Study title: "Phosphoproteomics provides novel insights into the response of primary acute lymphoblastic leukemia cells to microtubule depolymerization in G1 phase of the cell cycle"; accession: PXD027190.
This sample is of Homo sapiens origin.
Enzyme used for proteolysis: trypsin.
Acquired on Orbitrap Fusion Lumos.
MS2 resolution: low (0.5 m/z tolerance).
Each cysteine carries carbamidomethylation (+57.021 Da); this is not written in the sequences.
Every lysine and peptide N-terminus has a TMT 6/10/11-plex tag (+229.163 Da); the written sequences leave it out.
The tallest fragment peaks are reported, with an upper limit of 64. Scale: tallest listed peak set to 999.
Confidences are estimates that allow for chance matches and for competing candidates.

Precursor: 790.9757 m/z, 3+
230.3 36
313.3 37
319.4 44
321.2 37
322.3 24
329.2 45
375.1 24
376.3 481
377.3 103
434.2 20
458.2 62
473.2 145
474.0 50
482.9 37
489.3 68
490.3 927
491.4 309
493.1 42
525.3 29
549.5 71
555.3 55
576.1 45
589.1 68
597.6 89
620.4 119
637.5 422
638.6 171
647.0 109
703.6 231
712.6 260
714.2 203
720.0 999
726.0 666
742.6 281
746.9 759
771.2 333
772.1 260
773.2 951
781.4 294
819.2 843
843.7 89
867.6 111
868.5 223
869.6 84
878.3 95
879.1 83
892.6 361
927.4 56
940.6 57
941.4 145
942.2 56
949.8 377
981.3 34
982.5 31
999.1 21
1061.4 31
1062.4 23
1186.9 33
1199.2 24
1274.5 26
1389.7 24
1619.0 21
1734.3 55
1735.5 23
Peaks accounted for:
376.3	y1 +K
490.3	y2 +N
637.5	y3 +F
319.4	y3++
867.6	y5 +DD
549.5	y7++ +DD
329.2	b1 +V
458.2	b2 +E
1274.5	b8
1389.7	b9 +D
941.4	b13++
473.2	y2-NH3
620.4	y3-NH3
1061.4	b7-H3PO4
589.1	b8-H3PO4++
703.6	b10-H3PO4++
819.2	b12-H3PO4++
892.6	b13-H3PO4++
949.8	b14-H3PO4++
377.3	y1 M+1
491.4	y2 M+1
638.6	y3 M+1
1062.4	b7-H3PO4 M+1
Assignment: VEM[+15.9949]YS[+79.9663]GS[+79.9663]DDDDDFNK
ID confidence: 0.55
Runners-up: VEM[+15.9949]Y[+79.9663]S[+79.9663]GSDDDDDFNK (confidence 0.25); VEM[+15.9949]Y[+79.9663]SGS[+79.9663]DDDDDFNK (confidence 0.20)
Observed mass: 2369.905 Da